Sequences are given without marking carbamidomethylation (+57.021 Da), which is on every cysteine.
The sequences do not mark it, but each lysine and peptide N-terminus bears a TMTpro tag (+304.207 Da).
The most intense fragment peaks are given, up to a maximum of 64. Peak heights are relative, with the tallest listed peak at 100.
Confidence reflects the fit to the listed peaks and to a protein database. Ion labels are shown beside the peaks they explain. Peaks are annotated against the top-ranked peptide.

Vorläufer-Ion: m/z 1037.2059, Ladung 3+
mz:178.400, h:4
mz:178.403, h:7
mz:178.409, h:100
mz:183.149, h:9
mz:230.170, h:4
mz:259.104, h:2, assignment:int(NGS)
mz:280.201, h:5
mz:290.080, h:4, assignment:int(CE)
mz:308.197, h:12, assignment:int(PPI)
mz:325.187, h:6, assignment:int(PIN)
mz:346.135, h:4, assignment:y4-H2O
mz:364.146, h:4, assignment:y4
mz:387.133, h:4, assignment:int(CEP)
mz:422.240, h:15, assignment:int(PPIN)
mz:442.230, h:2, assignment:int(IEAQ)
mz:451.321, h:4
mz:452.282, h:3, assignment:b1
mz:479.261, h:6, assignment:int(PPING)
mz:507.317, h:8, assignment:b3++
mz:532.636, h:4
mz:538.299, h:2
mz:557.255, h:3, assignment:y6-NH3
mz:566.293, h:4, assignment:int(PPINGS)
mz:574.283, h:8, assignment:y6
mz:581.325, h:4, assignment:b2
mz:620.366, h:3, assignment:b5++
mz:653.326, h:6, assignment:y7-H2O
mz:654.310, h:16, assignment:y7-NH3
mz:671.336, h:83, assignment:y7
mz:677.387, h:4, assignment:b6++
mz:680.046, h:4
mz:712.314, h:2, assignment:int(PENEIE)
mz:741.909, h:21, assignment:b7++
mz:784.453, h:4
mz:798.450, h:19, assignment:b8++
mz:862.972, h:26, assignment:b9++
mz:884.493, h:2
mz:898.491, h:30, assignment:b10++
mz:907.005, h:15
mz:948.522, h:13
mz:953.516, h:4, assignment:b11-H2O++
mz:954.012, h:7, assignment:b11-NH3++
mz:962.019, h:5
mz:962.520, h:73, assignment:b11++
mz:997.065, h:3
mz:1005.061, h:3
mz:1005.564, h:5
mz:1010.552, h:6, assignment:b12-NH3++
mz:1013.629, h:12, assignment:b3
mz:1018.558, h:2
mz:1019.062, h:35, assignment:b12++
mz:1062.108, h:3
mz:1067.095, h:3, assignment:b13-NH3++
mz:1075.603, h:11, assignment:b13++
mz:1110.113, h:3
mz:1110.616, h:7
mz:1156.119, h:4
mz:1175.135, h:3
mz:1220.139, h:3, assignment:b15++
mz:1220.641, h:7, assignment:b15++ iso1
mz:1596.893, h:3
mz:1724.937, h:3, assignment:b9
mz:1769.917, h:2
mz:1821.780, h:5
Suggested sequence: FEKPENEIEAQLICEPPINGSS, probability 99%
Mods: only the fixed ones | Formula: C124[13C]14H219N29[15N]4O45S | Calculated monoisotopic mass: 3108.5935 Da | Error: +0.8 ppm | Explained intensity: 67% | Backbone bonds with an ion: 15 of 21 | Precursor neutral mass: 3108.596 Da | Stretches of unproven order: P4-E5, C14-E15, P17-I18, N19-S22

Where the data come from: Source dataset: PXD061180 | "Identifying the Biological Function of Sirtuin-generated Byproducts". The analysed material came from Homo sapiens. The sample: strain: HCT116; material: cell lysate; extract: soluble fraction after 48-58 °C heat gradient; multiplexed treatments: water control, O-acetyl-ADP-ribose, ADP-ribose, nicotinamide, NAD, AMP (1 mM each). Cleavage enzyme: trypsin. Spectra from Orbitrap Fusion Lumos, fragmentation method HCD.